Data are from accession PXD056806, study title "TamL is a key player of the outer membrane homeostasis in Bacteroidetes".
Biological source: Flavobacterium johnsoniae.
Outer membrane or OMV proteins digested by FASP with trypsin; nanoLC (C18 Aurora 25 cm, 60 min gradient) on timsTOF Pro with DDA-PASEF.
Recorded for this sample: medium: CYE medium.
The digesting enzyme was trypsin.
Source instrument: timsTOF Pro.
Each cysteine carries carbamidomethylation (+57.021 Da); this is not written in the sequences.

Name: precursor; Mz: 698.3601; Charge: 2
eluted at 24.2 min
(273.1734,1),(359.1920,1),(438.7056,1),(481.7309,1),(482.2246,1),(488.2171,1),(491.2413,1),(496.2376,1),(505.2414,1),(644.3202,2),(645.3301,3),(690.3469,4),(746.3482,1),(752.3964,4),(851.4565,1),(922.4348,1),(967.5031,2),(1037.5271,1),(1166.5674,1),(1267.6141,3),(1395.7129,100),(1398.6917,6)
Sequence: KTEADVYNSALGK - 90%
Elemental formula: C60H98N16O22 | Monoisotopic mass: 1394.7042 Da | Mass error: +1.1 ppm | Matched intensity: 82% | Cleavages seen: 5 of 12 | Neutral mass: 1394.706 Da
Ion assignments: y7 752.3964; y8 851.4565; y10 1037.5271; y11 1166.5674; y12 1267.6141; b3 359.1920; b6 644.3202; parent 1395.7129